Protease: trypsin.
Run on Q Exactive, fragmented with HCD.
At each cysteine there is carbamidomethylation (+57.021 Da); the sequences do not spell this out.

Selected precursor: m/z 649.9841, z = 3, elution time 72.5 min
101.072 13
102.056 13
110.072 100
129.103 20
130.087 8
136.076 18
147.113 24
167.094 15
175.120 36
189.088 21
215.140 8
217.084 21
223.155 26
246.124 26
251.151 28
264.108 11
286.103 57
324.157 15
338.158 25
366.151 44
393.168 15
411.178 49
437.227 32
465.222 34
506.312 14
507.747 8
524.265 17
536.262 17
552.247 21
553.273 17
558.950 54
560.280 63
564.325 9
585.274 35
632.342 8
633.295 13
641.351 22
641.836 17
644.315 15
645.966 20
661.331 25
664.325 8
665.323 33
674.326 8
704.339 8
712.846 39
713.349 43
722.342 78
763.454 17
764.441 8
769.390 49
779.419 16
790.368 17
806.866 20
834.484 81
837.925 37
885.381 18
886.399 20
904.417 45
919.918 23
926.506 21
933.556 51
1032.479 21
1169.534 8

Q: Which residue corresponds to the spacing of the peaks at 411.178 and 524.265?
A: The interval measures 113.087 and matches leucine or isoleucine (L/I), residue mass 113.084.

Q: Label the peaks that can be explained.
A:
mz,ion
175.120,y1+
560.280,y5+
661.331,y6+
790.368,y7+
904.417,y8+
1032.479,y9+
1169.534,y10+
585.274,y10++
712.846,y13++
769.390,y14++
837.925,y15++
558.950,y15+++
411.178,b3+
524.265,b4+
779.419,b7+
644.315,b11++
886.399,y8-H2O+
704.339,y13-NH3++
393.168,b3-H2O+
246.124,a2+
101.072,immonium Q
102.056,immonium E
110.072,immonium H
713.349,y13++ 13C

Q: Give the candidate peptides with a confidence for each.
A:
1) SWHLGVVHQNETPSSNR - 99%